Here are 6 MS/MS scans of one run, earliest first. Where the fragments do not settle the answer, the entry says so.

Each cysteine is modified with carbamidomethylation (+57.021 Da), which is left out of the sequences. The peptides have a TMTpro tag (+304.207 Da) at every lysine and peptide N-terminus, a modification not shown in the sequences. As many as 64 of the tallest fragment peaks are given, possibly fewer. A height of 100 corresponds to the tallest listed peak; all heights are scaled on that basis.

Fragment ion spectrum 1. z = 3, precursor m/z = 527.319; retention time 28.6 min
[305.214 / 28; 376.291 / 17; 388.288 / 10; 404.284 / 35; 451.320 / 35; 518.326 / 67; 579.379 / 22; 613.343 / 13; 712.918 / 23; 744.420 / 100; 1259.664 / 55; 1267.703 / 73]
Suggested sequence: VNPETRQK (prob. 0.95)
Molecular formula: C56[13C]14H120N16[15N]4O20
Calculated monoisotopic mass: 1578.9339 Da
Share of listed intensity explained: 64%
Order not shown by the fragments: P3-E4, T5-R6
What each peak is: 305.214 intact tag; 376.291 a1; 404.284 b1; 451.320 y1; 518.326 b2; 579.379 y2; 744.420 b4

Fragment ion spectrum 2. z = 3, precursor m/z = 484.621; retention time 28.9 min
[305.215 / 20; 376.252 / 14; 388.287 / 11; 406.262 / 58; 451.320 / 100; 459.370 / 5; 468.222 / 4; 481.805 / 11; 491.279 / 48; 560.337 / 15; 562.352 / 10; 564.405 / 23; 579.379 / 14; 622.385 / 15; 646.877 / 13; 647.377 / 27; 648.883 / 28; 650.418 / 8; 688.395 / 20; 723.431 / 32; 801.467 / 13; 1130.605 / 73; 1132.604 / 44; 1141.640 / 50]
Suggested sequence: TPGQNAQK (prob. 0.95)
Molecular formula: C50[13C]14H108N14[15N]4O19
Calculated monoisotopic mass: 1450.8389 Da
Share of listed intensity explained: 38%
Order not shown by the fragments: P2-G3
What each peak is: 305.215 intact tag; 406.262 b1; 451.320 y1; 468.222 int PGQNA; 560.337 b3; 562.352 y2-NH3; 579.379 y2; 650.418 y3; 688.395 b4

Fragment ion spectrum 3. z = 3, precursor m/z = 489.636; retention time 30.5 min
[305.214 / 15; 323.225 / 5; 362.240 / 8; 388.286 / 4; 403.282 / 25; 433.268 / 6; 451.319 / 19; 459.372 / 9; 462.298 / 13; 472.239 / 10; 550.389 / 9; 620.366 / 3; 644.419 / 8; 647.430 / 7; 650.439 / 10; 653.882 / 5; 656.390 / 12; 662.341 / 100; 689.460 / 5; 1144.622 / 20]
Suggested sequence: QNDVRVK (prob. 0.75)
What each peak is: 305.214 intact tag; 403.282 y4^2+; 433.268 b1; 451.319 y1; 550.389 y2; 662.341 b3; 689.460 y3-NH3

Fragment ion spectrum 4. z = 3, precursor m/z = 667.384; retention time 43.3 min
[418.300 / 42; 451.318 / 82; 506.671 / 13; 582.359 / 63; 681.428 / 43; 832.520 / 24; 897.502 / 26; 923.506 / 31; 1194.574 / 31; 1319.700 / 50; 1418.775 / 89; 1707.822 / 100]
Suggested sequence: LPRTTTESEVMK (prob. 0.90)
Molecular formula: C74[13C]14H152N18[15N]4O27S
Calculated monoisotopic mass: 1999.1269 Da
Share of listed intensity explained: 66%
Order not shown by the fragments: P2-E7, S8-E9
What each peak is: 418.300 b1; 451.318 y1; 582.359 y2; 681.428 y3; 897.502 y5; 1319.700 b9; 1418.775 b10

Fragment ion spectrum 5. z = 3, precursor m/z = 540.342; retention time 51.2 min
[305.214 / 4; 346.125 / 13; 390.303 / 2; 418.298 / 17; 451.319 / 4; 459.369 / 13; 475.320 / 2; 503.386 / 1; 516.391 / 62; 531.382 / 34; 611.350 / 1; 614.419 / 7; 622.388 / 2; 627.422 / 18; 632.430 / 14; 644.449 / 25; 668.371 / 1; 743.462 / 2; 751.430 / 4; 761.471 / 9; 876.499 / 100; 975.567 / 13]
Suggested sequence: unidentified

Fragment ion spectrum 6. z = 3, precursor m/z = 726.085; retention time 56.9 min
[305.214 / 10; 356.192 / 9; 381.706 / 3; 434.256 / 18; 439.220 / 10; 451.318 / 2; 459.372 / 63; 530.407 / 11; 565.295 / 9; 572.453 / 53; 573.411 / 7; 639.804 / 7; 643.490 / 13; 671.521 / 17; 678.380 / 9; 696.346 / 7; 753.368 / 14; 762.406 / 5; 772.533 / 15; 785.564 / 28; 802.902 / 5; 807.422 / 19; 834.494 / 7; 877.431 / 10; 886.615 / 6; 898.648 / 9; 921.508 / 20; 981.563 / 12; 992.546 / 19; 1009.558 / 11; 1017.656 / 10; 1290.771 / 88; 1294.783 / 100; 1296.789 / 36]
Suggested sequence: not identified

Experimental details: The sample was sourced from Homo sapiens. Experimental condition: run type: fraction series; extract: whole proteome (no phospho-enrichment); tmt channels: vehicle (DMSO) or ALK inhibitor (AL1), monoculture or coculture with fibroblasts, 4 replicates each; fraction: 15. Proteins were proteolysed with trypsin. Note that the instrument was Q Exactive.